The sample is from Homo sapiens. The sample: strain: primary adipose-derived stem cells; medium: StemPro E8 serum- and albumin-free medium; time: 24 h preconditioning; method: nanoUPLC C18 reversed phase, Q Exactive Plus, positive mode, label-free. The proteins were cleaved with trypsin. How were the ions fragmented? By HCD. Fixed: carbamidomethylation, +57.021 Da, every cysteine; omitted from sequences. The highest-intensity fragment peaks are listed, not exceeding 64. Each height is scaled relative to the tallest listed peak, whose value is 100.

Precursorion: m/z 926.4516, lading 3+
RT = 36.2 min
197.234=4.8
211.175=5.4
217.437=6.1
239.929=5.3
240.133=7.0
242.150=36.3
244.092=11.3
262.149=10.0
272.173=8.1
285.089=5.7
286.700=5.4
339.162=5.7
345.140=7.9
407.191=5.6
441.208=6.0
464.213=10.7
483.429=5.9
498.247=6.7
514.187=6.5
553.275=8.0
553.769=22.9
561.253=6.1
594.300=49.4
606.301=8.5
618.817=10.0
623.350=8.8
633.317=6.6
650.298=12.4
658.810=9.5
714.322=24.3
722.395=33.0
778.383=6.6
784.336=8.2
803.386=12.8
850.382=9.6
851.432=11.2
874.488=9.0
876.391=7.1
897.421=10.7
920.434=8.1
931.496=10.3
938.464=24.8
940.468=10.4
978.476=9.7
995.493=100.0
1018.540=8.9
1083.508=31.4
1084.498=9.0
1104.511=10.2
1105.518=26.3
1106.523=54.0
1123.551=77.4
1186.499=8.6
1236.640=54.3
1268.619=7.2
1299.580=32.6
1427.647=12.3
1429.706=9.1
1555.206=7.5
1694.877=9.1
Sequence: LQSGTHCLWTDQLLQGSEKGFQSR picked at isotope +1
Estimated probability: 0.90
PTMs: only the fixed ones; Molecular formula: C119H186N36O39S; Calculated monoisotopic mass: 2775.3399 Da; Cleavages seen: 14 of 23; Neutral mass: 2776.333 Da (M+1 peak)
Marked peaks:
262.149,y2
594.300,y5
722.395,y6
851.432,y7
938.464,y8
995.493,y9
498.247,y9^2
1123.551,y10
1236.640,y11
618.817,y11^2
940.468,y16^2
242.150,b2
784.336,b7
897.421,b8
1083.508,b9
1299.580,b11
650.298,b11^2
1427.647,b12
714.322,b12^2
978.476,y9-17
1105.518,y10-18
1106.523,y10-17
553.275,y10-18^2
553.769,y10-17^2
606.301,b6-18
920.434,p-17^3
244.092,DQ internal
345.140,TDQ internal
561.253,CLWT internal